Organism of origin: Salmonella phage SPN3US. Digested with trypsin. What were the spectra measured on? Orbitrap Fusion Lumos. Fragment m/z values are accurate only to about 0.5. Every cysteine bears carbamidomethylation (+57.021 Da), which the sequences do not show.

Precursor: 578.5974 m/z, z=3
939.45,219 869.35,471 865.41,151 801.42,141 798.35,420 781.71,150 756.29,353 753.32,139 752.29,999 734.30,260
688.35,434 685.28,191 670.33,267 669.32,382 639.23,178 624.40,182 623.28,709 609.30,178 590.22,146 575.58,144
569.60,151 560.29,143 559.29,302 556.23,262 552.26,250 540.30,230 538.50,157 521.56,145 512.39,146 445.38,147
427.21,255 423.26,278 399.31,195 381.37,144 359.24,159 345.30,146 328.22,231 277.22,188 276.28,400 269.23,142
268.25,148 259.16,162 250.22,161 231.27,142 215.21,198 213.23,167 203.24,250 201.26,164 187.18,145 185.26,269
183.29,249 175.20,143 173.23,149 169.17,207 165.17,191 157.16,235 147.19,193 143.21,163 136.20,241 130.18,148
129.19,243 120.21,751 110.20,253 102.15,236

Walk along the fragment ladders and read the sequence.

The 3+ precursor ion, m/z 578.5974, has neutral mass 1732.770 Da.

Reading from the C-terminal end, the y series starts at water plus a proton (19.018):
y1 147.19: +128.17 = K/Q
y2 276.28: +129.09 = E
y3 423.26: +146.98 = perhaps F, or M(+15.99)
y4 552.26: +129.00 = E
y5 623.28: +71.02 = A
y6 752.29: +129.01 = E
y7 865.41: +113.12 = L/I
Intact peptide (MH+) less the final y ion: 868.37 = a gap that this step does not resolve

The b series goes from the N-terminus, and its starting value is a proton (1.007):
b(n) 540.30: +539.29 = a gap that this step does not resolve
b(n) 669.32: +129.02 = E
b(n) 798.35: +129.03 = E
b(n) 869.35: +71.00 = A

These singly charged ions give only part of the sequence: (539.29 Da)EEALEAE(146.98 Da)E(K/Q). L is written for L/I.

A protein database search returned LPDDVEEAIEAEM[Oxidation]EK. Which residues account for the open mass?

Gap 539.29 -> LPDDV (539.259)
Gap 146.98 -> M[Oxidation] (147.035)
Total: 1732.771 Da calculated, 1732.770 Da from the precursor.

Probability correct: 99%
Labelled peaks: 147.19 (y1) | 259.16 (y2-NH3) | 276.28 (y2) | 423.26 (y3) | 540.30 (b5) | 552.26 (y4) | 556.23 (b10++) | 623.28 (y5) | 624.40 (y5 M+1) | 669.32 (b6) | 734.30 (y6-H2O) | 752.29 (y6) | 753.32 (y6 M+1) | 798.35 (b7) | 865.41 (y7) | 869.35 (b8)